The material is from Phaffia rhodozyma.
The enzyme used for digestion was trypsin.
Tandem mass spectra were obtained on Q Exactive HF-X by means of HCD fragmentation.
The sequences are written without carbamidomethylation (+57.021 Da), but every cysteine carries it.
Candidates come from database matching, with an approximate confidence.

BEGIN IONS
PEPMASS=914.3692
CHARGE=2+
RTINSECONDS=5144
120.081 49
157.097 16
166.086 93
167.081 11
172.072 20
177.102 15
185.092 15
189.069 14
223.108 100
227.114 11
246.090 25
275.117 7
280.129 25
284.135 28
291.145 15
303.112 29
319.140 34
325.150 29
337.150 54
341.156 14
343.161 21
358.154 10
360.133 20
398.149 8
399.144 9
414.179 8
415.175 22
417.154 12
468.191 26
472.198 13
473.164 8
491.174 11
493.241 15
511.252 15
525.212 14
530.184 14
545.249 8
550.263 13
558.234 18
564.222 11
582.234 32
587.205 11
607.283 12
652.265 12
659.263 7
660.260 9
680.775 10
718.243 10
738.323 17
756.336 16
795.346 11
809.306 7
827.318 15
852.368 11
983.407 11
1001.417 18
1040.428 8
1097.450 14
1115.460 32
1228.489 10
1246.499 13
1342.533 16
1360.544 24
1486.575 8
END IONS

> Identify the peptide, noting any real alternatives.
1. TGPSPAGGMGGMGGMGGMGGGF, 99%

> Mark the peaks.
- 120.081: imm. F
- 157.097: PS-CO internal
- 166.086: y1+
- 167.081: PS-H2O internal
- 172.072: GGG internal
- 185.092: PS internal
- 189.069: GM internal
- 223.108: y2+
- 246.090: GGM internal
- 280.129: y3+
- 303.112: GGMG internal
- 319.140: y4-H2O+
- 325.150: b4-H2O+
- 337.150: y4+
- 343.161: b4+
- 414.179: PAGGM internal
- 468.191: y5+
- 493.241: b6-H2O+
- 511.252: b6+
- 525.212: y6+
- 550.263: b7-H2O+
- 582.234: y7+
- 607.283: b8-H2O+
- 738.323: b9-H2O+
- 756.336: b9+
- 795.346: b10-H2O+
- 827.318: y10+
- 852.368: b11-H2O+
- 983.407: b12-H2O+
- 1001.417: b12+
- 1040.428: b13-H2O+
- 1097.450: b14-H2O+
- 1115.460: b14+
- 1228.489: b15-H2O+
- 1246.499: b15+
- 1342.533: b17-H2O+
- 1360.544: b17+

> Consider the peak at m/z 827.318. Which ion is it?
Assignment for m/z 827.318: y10+, i.e. the last 10 residues (GGMGGMGGGF), charge 1+.

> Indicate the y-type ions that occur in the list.
y1, y2, y3, y4, y5, y6, y7 and y10.

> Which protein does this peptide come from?
60 kDa chaperonin (A0A0F7SNM6), residues 556 to 577.

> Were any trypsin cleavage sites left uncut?
There are none.